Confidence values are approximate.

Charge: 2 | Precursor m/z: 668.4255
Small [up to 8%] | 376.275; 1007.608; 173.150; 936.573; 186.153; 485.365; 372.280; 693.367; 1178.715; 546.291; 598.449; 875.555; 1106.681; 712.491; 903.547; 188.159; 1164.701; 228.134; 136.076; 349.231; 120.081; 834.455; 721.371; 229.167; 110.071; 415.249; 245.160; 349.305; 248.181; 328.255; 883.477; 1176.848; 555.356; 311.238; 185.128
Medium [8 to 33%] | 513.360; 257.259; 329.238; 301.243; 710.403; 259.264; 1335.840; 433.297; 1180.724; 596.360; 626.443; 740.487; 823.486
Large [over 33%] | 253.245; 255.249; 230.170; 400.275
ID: (+229.16)-VALINYGK(+229.16) 0.99
Molecular formula: C57[13C]8H108N12[15N]2O15; Calculated mass: 1334.8328 Da; Precursor mass error: +2.8 ppm; Share of listed intensity explained: 52%; Cleavages seen: 7 of 7; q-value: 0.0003; Neutral mass: 1334.836 Da
Peaks accounted for: 230.170 cleaved tag, 400.275 b2, 513.360 b3, 329.238 b1, 301.243 a1, 710.403 y4, 1335.840 prec, 433.297 y2, 596.360 y3, 626.443 b4, 740.487 b5, 823.486 y5, 376.275 y1, 1007.608 y7, 936.573 y6, 485.365 a3, 372.280 a2, 598.449 a4, 875.555 a6, 712.491 a5, 903.547 b6, 136.076 immonium Y

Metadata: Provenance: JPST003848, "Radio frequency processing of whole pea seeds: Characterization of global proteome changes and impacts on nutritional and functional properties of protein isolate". Organism of origin: Lathyrus oleraceus subsp. oleraceus. Sample details: material: seed protein isolate. Cleaved with trypsin. The mass spectrometer was Q Exactive.